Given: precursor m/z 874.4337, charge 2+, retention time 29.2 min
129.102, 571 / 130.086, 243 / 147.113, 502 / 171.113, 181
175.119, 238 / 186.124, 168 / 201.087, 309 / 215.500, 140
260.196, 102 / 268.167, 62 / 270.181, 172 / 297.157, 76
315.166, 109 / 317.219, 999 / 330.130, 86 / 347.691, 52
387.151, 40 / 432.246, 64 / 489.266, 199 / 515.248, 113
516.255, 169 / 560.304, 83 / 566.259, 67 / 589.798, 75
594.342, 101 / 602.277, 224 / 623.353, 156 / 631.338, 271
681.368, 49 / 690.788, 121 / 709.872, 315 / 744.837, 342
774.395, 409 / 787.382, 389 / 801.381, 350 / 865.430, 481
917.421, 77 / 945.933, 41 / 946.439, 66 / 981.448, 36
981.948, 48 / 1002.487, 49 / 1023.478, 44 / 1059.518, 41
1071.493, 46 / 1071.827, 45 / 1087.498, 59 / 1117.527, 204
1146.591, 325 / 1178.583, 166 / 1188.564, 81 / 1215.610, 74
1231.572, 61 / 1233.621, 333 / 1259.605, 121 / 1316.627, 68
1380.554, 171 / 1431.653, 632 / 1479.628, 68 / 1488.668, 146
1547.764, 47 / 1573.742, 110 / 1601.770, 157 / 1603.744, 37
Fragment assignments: 147.11 is y1 +K; 260.20 is y2 +I; 317.22 is y3 +G; 432.25 is y4 +D; 489.27 is y5 +G; 560.30 is y6 +A; 631.34 is y7 +A; 1146.59 is y11; 1233.62 is y12 +S; 681.37 is y13^2 +K; 709.87 is y14^2 +G; 1547.76 is y15 +E; 774.40 is y15^2; 201.09 is b2 +AE; 330.13 is b3 +E; 387.15 is b4 +G; 515.25 is b5 +K; 602.28 is b6 +S; 1117.53 is b10; 1188.56 is b11 +A; 1259.61 is b12 +A; 1316.63 is b13 +G; 1431.65 is b14 +D; 1488.67 is b15 +G; 744.84 is b15^2; 1601.77 is b16 +I; 801.38 is b16^2; 129.10 is y1-H2O; 130.09 is y1-NH3; 1215.61 is y12-H2O; 865.43 is parent-H2O^2; 171.11 is internal GI; 186.12 is internal GK; 297.16 is internal EGK-H2O; 315.17 is internal EGK; 516.26 is internal PFRD
Candidates: {"AEEGKSPFRDAAGDGIK": "high, 99%"}
Formula: C74H118N22O27; Calculated mass: 1746.8537 Da; Precursor mass error: -0.5 ppm; Bonds covered: 12 of 16; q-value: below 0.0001; Observed mass: 1746.853 Da; Order not fixed by the main ion series: A1-E2, P7-D10

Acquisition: In terms of species, the sample is from Mus musculus. Recorded for this sample: material: nuclear extract; extract: GFP-trap immunoprecipitate. Proteolytic enzyme: trypsin. Fragmentation by HCD; spectra measured on Q Exactive HF-X.